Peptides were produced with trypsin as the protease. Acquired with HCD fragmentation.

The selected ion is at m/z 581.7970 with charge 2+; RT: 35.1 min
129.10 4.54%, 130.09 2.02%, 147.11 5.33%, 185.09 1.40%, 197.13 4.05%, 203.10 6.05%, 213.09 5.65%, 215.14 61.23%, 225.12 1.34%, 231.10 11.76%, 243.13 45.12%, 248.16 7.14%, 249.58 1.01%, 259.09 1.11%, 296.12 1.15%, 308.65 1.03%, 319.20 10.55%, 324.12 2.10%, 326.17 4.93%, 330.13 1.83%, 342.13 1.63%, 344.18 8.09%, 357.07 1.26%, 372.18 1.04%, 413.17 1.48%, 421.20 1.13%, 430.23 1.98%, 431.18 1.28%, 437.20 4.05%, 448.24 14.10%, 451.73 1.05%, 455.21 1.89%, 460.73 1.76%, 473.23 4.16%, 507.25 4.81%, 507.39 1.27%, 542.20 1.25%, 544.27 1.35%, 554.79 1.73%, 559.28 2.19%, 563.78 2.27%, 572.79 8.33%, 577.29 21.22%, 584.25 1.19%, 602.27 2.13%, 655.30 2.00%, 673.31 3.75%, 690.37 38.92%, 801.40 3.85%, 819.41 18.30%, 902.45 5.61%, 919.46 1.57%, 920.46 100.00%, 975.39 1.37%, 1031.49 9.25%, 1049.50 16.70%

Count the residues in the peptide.
It contains 10 residues.

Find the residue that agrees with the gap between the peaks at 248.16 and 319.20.
The spacing of 71.04 matches alanine (A), whose residue mass is 71.04.

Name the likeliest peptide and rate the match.
LETELQ(+0.98)EATK (0.99)

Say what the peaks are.
129.10 y1-18; 130.09 y1-17; 147.11 y1; 203.10 int(ET-28); 213.09 int(ET-18); 215.14 a2; 225.12 b2-18; 231.10 int(ET); 243.13 b2; 248.16 y2; 259.09 int(Q(+0.98)E); 319.20 y3; 326.17 b3-18; 330.13 int(Q(+0.98)EA); 344.18 b3; 372.18 int(ELQ(+0.98)); 430.23 y4-18; 431.18 int(Q(+0.98)EAT); 448.24 y4; 451.73 y8-18^2; 455.21 b4-18; 460.73 y8^2; 473.23 b4; 559.28 y5-18; 572.79 p-18^2; 577.29 y5; 690.37 y6; 801.40 y7-18; 819.41 y7; 902.45 y8-18; 920.46 y8; 1031.49 y9-18; 1049.50 y9

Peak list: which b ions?
b2, b3 and b4.

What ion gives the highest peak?
The signal at m/z 920.46 is annotated y8: the last 8 residues (TELQEATK), charge 1+.